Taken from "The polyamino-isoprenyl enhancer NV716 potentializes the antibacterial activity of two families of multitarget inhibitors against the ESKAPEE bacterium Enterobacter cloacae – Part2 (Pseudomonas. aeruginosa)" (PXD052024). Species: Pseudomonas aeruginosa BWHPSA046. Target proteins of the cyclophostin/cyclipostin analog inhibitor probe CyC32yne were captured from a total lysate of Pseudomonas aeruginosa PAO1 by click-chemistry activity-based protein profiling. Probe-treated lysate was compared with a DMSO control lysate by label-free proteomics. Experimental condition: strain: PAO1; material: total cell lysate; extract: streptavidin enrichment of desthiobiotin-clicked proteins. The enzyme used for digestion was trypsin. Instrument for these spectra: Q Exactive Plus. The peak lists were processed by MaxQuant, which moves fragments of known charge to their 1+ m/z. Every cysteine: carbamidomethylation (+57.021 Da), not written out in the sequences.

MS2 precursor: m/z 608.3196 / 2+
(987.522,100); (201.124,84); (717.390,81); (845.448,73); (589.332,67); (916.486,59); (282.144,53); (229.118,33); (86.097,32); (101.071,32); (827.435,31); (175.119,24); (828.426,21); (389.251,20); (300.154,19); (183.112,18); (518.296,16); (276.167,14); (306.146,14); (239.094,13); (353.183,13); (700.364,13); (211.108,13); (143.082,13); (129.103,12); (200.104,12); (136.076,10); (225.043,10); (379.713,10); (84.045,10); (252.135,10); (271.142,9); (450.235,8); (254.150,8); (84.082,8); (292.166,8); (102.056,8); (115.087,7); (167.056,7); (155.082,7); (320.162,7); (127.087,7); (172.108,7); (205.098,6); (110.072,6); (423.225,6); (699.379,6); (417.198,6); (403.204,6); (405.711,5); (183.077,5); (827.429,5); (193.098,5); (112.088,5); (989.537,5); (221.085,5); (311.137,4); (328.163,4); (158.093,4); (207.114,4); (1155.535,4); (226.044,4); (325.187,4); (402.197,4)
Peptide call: EVAAQQAELTR [99%]
Modified residues: none
Calculated mass: 1214.6255 Da
Intensity explained: 80%
Cleavages seen: 9 of 10
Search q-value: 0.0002
Source protein: B-type flagellin (fliC, P72151)
Protein positions: 115-125
Organism: Pseudomonas aeruginosa
Neutral mass: 1214.625 Da
Residues the ladder does not order: E1-V2
Marked peaks:
(987.522,100) y9; (201.124,84) a2; (717.390,81) y6; (845.448,73) y7; (589.332,67) y5; (916.486,59) y8; (282.144,53) b3-18; (229.118,33) b2; (86.097,32) imm(L/I); (101.071,32) imm(Q); (827.435,31) y7-18; (175.119,24) y1; (828.426,21) y7-17; (389.251,20) y3; (300.154,19) b3; (183.112,18) none; (518.296,16) y4; (276.167,14) y2; (306.146,14) none; (239.094,13) none; (353.183,13) b4-18; (700.364,13) y6-17; (211.108,13) b2-18; (143.082,13) internal-AA; (129.103,12) none; (200.104,12) internal-AQ; (136.076,10) none; (225.043,10) none; (379.713,10) none; (84.045,10) imm(E-18); (252.135,10) none; (271.142,9) internal-AAQ; (450.235,8) y8-17^2; (254.150,8) none; (84.082,8) none; (292.166,8) none; (102.056,8) a1; (115.087,7) internal-AA-28; (167.056,7) none; (155.082,7) none; (320.162,7) none; (127.087,7) none; (172.108,7) internal-AQ-28; (205.098,6) none; (110.072,6) none; (423.225,6) y7^2; (699.379,6) y6-18; (417.198,6) none; (403.204,6) none; (405.711,5) none; (183.077,5) none; (827.429,5) none; (193.098,5) none; (112.088,5) imm(R-17); (989.537,5) none; (221.085,5) none; (311.137,4) none; (328.163,4) internal-AQQ; (158.093,4) y1-17; (207.114,4) none; (1155.535,4) none; (226.044,4) none; (325.187,4) none; (402.197,4) none